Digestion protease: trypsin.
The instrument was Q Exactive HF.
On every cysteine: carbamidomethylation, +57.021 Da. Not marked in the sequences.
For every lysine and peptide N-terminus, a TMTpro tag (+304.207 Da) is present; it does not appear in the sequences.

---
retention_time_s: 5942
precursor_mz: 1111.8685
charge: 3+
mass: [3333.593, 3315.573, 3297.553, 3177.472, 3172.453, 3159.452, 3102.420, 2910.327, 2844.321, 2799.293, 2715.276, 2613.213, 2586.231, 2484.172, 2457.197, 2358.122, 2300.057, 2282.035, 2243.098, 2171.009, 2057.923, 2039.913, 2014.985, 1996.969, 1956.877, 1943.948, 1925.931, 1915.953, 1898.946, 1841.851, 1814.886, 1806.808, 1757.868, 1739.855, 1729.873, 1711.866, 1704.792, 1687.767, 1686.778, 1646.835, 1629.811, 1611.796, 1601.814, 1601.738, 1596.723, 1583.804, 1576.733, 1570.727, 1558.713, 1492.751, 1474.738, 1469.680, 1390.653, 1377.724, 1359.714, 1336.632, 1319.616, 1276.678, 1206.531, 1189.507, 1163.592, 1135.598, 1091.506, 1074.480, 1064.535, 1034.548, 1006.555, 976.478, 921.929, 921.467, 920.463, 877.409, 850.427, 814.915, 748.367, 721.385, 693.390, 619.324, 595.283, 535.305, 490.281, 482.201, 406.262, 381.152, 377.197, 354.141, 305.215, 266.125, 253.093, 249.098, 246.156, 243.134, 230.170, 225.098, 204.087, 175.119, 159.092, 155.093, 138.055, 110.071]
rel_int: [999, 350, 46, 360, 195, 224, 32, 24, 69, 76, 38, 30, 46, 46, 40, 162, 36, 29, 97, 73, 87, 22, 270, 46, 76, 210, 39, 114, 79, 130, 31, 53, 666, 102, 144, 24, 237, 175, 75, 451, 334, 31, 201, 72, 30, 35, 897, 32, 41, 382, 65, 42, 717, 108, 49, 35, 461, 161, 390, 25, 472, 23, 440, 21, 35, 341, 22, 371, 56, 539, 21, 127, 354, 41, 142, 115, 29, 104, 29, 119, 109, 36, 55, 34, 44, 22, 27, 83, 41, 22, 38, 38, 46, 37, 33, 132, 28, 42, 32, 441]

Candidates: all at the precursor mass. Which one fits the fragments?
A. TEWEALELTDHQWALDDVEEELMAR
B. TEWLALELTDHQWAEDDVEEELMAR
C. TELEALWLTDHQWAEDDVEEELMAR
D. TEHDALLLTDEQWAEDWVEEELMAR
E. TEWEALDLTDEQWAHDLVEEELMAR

A = TEWEALELTDHQWALDDVEEELMAR. The b and y ions that match come to 43 for A, 23 for B, 21 for C, 17 for D and 24 for E.

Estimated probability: 99%
Fragment annotation:
y1: 175.119
y2: 246.156
y3: 377.197
y4: 490.281
y5: 619.324
y6: 748.367
y7: 877.409
y8: 976.478
y9: 1091.506
y10: 1206.531
y11: 1319.616
y12: 1390.653
y13: 1576.733
y14: 1704.792
y15: 1841.851
y16: 1956.877
y17: 2057.923
y18: 2171.009
y19: 2300.057
y21: 2484.172
y22: 2613.213
y23: 2799.293
b1: 406.262
b2: 535.305
b3: 721.385
b4: 850.427
b5: 921.467
b6: 1034.548
b7: 1163.592
b8: 1276.678
b9: 1377.724
b10: 1492.751
b11: 1629.811
b12: 1757.868
b13: 1943.948
b14: 2014.985
b15++: 1064.535
b16: 2243.098
b17: 2358.122
b18: 2457.197
b19: 2586.231
b20: 2715.276
b21: 2844.321
y9-NH3: 1074.480
y10-NH3: 1189.507
y13-H2O: 1558.713
y14-H2O: 1686.778
y14-NH3: 1687.767
y17-H2O: 2039.913
y19-H2O: 2282.035
y24-H2O: 2910.327
b9-H2O: 1359.714
b10-H2O: 1474.738
b11-H2O: 1611.796
b12-H2O: 1739.855
b13-H2O: 1925.931
b14-H2O: 1996.969
a3: 693.390
a6: 1006.555
a7: 1135.598
a11: 1601.814
a12: 1729.873
a13: 1915.953
precursor: 3333.593
int DH-CO: 225.098
int LE: 243.134
int DH: 253.093
int HQ: 266.125
int TDH: 354.141
int DHQ: 381.152
int TDHQ: 482.201
immonium H: 110.071
immonium W: 159.092
intact tag: 305.215